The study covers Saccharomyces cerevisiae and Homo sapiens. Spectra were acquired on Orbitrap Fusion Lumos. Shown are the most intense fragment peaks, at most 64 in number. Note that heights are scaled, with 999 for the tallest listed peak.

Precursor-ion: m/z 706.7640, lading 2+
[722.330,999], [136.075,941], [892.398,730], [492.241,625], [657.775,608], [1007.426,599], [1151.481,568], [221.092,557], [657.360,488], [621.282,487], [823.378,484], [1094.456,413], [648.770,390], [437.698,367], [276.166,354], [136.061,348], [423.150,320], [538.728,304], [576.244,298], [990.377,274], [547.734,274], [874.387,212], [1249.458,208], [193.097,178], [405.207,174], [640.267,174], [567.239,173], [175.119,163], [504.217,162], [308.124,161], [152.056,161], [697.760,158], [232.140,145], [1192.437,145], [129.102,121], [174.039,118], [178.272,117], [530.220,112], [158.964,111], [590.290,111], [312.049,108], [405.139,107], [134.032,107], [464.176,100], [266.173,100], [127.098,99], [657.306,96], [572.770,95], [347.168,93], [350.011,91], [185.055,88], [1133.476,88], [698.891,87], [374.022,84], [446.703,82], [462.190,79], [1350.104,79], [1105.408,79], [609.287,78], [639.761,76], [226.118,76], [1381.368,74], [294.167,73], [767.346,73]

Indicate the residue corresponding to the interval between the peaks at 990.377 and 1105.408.
Gap of 115.031 observed, consistent with residue mass 115.027 for aspartate (D).

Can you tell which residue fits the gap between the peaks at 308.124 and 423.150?
They sit 115.026 apart, and that matches aspartate (D) (residue mass 115.027).

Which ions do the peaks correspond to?
  175.12 y1
  276.17 y2
  405.21 y3
  492.24 y4
  621.28 y5
  722.33 y6
  823.38 y7
  990.38 y8
  1105.41 y9
  1192.44 y10
  1249.46 y11
  221.09 b2
  308.12 b3
  423.15 b4
  892.40 y8-H3PO4
  446.70 y8-H3PO4++
  1007.43 y9-H3PO4
  504.22 y9-H3PO4++
  1094.46 y10-H3PO4
  547.73 y10-H3PO4++
  1151.48 y11-H3PO4
  576.24 y11-H3PO4++
  405.14 b4-H2O
  193.10 a2
  657.78 precursor-H3PO4++
  697.76 precursor-H2O++
  136.08 immonium Y

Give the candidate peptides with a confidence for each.
YGSDS[Phospho]TTESETR
Probability correct: 0.98